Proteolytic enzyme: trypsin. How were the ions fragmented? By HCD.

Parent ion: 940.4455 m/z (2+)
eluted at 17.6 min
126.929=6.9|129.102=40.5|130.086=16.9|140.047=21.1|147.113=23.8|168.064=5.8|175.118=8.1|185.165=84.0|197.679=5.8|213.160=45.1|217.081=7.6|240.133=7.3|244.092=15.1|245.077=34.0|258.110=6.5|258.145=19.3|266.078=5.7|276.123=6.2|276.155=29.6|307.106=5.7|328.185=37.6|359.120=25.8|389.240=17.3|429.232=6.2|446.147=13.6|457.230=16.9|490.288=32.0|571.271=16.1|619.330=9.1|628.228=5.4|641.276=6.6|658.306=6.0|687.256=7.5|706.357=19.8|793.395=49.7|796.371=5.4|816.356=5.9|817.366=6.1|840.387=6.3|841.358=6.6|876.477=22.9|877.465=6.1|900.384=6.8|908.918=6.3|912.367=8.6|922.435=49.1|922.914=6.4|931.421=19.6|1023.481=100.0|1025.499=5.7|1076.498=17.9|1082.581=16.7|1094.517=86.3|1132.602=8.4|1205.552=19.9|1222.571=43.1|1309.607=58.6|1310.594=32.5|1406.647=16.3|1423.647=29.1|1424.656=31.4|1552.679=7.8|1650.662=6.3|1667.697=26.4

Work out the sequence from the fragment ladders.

For precursor m/z 940.4455 and charge 2+: neutral mass 1878.876 Da.

Take water plus a proton (19.018) as the start and read the y series from the C-terminus:
y1 147.113: +128.095 = K
y2 276.155: +129.042 = E
y3 389.240: +113.085 = L/I
y4 490.288: +101.048 = T
y5 619.330: +129.042 = E
y6 706.357: +87.027 = S
y7 793.395: +87.038 = S
y8 922.435: +129.040 = E
y9 1023.481: +101.046 = T
y10 1094.517: +71.036 = A
y11 1222.571: +128.054 = Q
y12 1309.607: +87.036 = S
y13 1423.647: +114.040 = N
y14 1552.679: +129.032 = E
y15 1667.697: +115.018 = D
Delta (MH+ - last y): 212.19 = a gap, not read here

b ions, from the N-terminus, starting at a proton (1.007):
b2 213.160: +212.153 = possibly L/I + V
b3 328.185: +115.025 = D
b4 457.230: +129.045 = E
b5 571.271: +114.041 = N
b6 658.306: +87.035 = S

That gives (212.153 Da)DENSQATESSETLEK; these steps do not settle the rest. Each L may be isoleucine.

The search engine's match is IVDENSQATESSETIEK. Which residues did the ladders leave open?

IV weighs 212.152, for the gap of 212.153.
Its calculated mass is 1878.869 Da, and the precursor gives 1878.876.

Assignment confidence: 0.99
Explained peaks: y1-18 (129.102); y1-17 (130.086); y1 (147.113); a2 (185.165); b2 (213.160); internal ES (217.081); internal EN (244.092); internal DE (245.077); y2-18 (258.145); y2 (276.155); b3 (328.185); internal DEN (359.120); y3 (389.240); a4 (429.232); internal DENS (446.147); b4 (457.230); y4 (490.288); b5 (571.271); y5 (619.330); b6-17 (641.276); b6 (658.306); y6 (706.357); y7 (793.395); b8-17 (840.387); y8 (922.435); precursor-18^2 (931.421); y9 (1023.481); y10-18 (1076.498); y10 (1094.517); y11-17 (1205.552); y11 (1222.571); y12 (1309.607); y13-17 (1406.647); y13 (1423.647); y13 13C (1424.656); y14 (1552.679); y15 (1667.697)